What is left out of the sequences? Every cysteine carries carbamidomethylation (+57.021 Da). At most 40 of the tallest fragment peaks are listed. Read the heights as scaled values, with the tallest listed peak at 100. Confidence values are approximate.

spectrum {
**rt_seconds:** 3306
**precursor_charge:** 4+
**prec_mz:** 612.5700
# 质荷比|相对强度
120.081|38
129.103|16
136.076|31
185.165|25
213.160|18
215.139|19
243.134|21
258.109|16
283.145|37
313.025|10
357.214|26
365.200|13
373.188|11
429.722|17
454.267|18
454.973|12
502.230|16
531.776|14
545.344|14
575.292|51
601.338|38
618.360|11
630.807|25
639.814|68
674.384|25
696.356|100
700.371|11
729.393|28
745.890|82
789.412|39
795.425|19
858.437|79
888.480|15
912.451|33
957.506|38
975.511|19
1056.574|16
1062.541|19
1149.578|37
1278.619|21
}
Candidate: KLDPFQEVVLESSSVDELREK (prob. 0.90)
Mods: none | Molecular formula: C107H175N27O38 | Monoisotopic mass: 2446.2591 Da | Bonds covered: 15 of 20 | From protein: Ubiquitin carboxyl-terminal hydrolase 47 (USP47, Q96K76) | Protein positions: 1238-1258 | Neutral mass: 2446.251 Da
Ions assigned: 120.081 imm. F; 129.103 y1-H2O+; 185.165 VL-CO internal; 213.160 VL internal; 215.139 LE-CO internal; 243.134 LE internal; 258.109 QE internal; 357.214 b3+; 365.200 b6++; 373.188 PFQ internal; 429.722 b7++; 454.267 b4+; 502.230 PFQE internal; 531.776 y9++; 545.344 y4+; 575.292 y10++; 601.338 b5+; 630.807 y11-H2O++; 639.814 y11++; 674.384 y5+; 696.356 y12++; 700.371 PFQEVV internal; 729.393 b6+; 745.890 y13++; 789.412 y6+; 795.425 y14++; 858.437 b7+; 888.480 y7+; 957.506 b8+; 975.511 y8+; 1056.574 b9+; 1062.541 y9+; 1149.578 y10+; 1278.619 y11+

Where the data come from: The sample is from Homo sapiens. How were the ions fragmented? By HCD.